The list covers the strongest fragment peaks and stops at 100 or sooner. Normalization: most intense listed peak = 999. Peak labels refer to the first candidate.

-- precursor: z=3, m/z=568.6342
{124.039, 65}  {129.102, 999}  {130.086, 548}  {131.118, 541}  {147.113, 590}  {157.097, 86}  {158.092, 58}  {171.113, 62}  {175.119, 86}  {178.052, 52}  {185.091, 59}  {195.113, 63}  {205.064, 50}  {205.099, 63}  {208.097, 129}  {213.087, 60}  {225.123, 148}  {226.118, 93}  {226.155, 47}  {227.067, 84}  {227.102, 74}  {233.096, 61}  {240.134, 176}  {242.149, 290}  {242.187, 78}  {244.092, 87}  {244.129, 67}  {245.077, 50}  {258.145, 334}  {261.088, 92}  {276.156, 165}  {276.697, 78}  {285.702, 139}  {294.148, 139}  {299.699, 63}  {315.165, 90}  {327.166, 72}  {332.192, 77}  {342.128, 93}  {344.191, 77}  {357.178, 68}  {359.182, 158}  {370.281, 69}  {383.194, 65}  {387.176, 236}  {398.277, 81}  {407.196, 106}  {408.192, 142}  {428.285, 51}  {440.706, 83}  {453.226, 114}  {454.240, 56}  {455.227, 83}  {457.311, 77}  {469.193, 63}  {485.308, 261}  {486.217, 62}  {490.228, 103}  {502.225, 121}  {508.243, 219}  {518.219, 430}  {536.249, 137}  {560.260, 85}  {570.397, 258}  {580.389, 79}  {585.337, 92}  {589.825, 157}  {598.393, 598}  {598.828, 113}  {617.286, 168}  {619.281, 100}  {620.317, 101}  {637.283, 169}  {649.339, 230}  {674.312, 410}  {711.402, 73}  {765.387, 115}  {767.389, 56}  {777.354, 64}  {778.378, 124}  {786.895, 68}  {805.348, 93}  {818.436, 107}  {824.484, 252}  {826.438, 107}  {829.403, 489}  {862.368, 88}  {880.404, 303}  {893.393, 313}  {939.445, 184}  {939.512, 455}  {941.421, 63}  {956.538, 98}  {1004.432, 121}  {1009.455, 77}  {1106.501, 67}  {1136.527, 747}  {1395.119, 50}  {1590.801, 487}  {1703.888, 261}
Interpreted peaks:
- 129.102: y1-H2O
- 130.086: y1-NH3
- 147.113: y1
- 171.113: b2
- 258.145: y2-H2O
- 276.156: y2
- 299.699: b6++
- 342.128: int. PED
- 370.281: a4
- 383.194: y6++
- 398.277: b4
- 407.196: y3
- 428.285: int. GK(me3)LS
- 440.706: y7++
- 490.228: y4-H2O
- 508.243: y4
- 570.397: a6
- 589.825: b11-H2O++
- 598.393: b6
- 598.828: b11++
- 619.281: y5-H2O
- 637.283: y5
- 765.387: y6
- 767.389: y13++
- 786.895: y14-H2O++
- 824.484: b8
- 880.404: y7
- 939.512: b9
- 1009.455: y8
- 1106.501: y9
- 1590.801: y14
- 1703.888: precursor
Top hit: LGGK(me3)LSPEDKETMEK, 85%
Chemical formula: C73H126N18O26S
Monoisotopic mass: 1702.8811 Da
Precursor mass error: -0.2 ppm
Share of listed intensity explained: 44%
Backbone bonds with an ion: 12 of 14
Species: Rattus norvegicus
Measured neutral mass: 1702.881 Da

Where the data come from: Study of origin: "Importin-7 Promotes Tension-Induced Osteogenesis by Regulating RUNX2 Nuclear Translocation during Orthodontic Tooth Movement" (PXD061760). Organism(s): Rattus norvegicus. The digest was prepared with trypsin. For these measurements the instrument was Q Exactive. Peaks come from MaxQuant's processed lists, in which most multiply charged fragments are given as 1+.